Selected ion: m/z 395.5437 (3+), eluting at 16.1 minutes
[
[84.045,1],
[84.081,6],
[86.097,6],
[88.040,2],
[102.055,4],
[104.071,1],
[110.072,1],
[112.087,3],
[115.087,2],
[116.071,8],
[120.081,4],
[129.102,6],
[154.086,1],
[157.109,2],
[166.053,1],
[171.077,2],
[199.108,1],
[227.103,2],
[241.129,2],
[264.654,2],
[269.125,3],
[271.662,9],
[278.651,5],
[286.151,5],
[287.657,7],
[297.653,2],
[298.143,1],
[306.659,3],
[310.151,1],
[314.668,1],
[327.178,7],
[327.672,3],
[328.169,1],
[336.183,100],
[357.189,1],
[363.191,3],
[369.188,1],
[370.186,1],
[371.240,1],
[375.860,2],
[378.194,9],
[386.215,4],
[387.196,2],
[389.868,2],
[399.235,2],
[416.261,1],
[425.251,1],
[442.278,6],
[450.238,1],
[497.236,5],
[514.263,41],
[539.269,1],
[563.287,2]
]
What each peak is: 116.071 y1 +P; 386.215 y3 +NR; 271.662 y4(2+) +R; 336.183 y5(2+) +E; 450.238 y7(2+) +ID; 286.151 b2 +RE; 399.235 b3 +I; 514.263 b4 +D; 369.188 y3-NH3; 327.178 y5-H2O(2+); 327.672 y5-NH3(2+); 269.125 b2-NH3; 497.236 b4-NH3; 371.240 a3; 389.868 precursor-NH3(3+); 84.045 imm(E-H2O); 86.097 imm(L/I); 88.040 imm(D); 102.055 imm(E); 112.087 imm(R-NH3)
Match: REIDERNRP
Confidence: confident, 99%
Mods: none | Molecular formula: C47H81N19O17 | Calculated monoisotopic mass: 1183.6058 Da | Mass error: +2.9 ppm | Explained intensity: 71% | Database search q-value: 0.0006 | Protein match: Splicing factor 3B subunit 1 (SF3B1, O75533) | Protein's organism: Homo sapiens | Neutral mass: 1183.609 Da | Order not fixed by the main ion series: R1-E2, N7-R8

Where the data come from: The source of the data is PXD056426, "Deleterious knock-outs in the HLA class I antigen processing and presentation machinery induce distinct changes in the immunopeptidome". The sample was sourced from Homo sapiens. HLA-I complexes immunoprecipitated with cross-linked W6/32 antibody from 10^8 cells, C18 desalting, iRT spike-in; Easy-nLC 1200 with 450 mm C18 column, 120 min gradient, Q Exactive HF-X, DDA Top20 and DIA. Experimental condition: strain: HAP1; material: cultured cells; extract: HLA class I immunopeptides (W6/32 immunoprecipitation). Data were acquired on peptides that had not been treated with a protease. Precursors were fragmented using HCD.